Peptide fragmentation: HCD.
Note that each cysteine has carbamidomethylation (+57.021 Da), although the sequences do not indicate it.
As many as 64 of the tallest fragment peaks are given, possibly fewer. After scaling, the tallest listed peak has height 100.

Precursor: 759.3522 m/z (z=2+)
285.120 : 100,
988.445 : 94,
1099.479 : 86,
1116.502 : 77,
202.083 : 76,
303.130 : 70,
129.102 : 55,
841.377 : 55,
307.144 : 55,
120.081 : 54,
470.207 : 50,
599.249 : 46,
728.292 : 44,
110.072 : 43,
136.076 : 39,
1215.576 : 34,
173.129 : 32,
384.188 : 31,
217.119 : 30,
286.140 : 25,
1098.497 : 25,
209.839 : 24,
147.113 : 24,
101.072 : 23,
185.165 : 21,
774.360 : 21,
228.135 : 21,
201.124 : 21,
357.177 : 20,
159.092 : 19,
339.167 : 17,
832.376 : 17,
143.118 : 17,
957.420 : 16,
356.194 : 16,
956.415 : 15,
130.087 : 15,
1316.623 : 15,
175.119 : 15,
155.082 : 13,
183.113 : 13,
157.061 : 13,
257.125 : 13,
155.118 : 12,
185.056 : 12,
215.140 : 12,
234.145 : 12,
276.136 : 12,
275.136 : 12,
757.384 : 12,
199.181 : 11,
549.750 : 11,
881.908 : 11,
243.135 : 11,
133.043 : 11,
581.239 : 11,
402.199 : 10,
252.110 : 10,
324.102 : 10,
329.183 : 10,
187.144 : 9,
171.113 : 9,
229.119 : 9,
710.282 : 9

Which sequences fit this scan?
SNTVQFLEEYCK
Confidence: 99%

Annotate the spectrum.
101.07: imm Q, 120.08: imm F, 129.10: y_1-H2O+, 130.09: y_1-NH3+, 133.04: imm C(cam), 136.08: imm Y, 147.11: y_1+, 173.13: int(TV-CO), 183.11: int(TV-H2O), 185.06: b_2-NH3+, 201.12: int(TV), 202.08: b_2+, 215.14: int(LE-CO), 228.14: int(VQ), 243.14: int(LE), 275.14: a_3+, 276.14: int(QF), 285.12: b_3-H2O+, 303.13: b_3+, 307.14: y_2+, 324.10: int(YC), 329.18: int(TVQ), 384.19: b_4-H2O+, 402.20: b_4+, 470.21: y_3+, 549.75: y_8-H2O++, 581.24: y_4-H2O+, 599.25: y_4+, 710.28: y_5-H2O+, 728.29: y_5+, 841.38: y_6+, 988.45: y_7+, 1098.50: y_8-H2O+, 1099.48: y_8-NH3+, 1116.50: y_8+, 1215.58: y_9+, 1316.62: y_10+

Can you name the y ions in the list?
y1, y2, y3, y4, y5, y6, y7, y8, y9 and y10.